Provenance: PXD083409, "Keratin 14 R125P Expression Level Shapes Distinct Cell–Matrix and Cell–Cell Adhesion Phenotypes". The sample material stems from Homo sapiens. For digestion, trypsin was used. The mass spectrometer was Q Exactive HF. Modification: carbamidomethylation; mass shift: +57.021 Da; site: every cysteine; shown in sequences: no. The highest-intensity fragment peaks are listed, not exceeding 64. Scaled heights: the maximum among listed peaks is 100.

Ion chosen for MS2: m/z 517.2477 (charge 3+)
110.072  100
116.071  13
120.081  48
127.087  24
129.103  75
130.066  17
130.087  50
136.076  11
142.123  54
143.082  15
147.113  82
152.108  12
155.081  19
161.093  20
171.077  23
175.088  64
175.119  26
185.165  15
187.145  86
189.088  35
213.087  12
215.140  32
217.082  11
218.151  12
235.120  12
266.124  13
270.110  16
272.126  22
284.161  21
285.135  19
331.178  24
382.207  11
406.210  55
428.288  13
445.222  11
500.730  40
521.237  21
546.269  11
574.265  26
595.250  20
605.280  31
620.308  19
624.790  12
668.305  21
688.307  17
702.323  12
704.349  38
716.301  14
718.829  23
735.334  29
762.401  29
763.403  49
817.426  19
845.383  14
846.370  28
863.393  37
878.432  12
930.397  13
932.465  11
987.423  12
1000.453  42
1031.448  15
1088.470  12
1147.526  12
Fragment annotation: y(1) 147.113; y(3) 406.210; y(4) 521.237; y(5) 620.308; y(6) 735.334; y(7) 863.393; y(8) 1000.453; y(8) 2+ 500.730; y(9) 1147.526; y(9) 2+ 574.265; y(10) 2+ 624.790; y(11) 2+ 668.305; y(12) 2+ 718.829; b(2) 215.140; b(12) 2+ 702.323; y(1)-H2O 129.103; y(1)-NH3 130.087; y(2)-H2O 331.178; y(7)-H2O 845.383; y(7)-NH3 846.370; b(3)-H2O 284.161; a(2) 187.145; int(TS-CO) 161.093; int(TS-H2O) 171.077; int(TS) 189.088; int(HQ) 266.124; int(VDG) 272.126; int(FH) 285.135; imm(H) 110.072; imm(F) 120.081
Call: ITSTFHQDVDGW[Oxidation]K
Chance of being right: 75%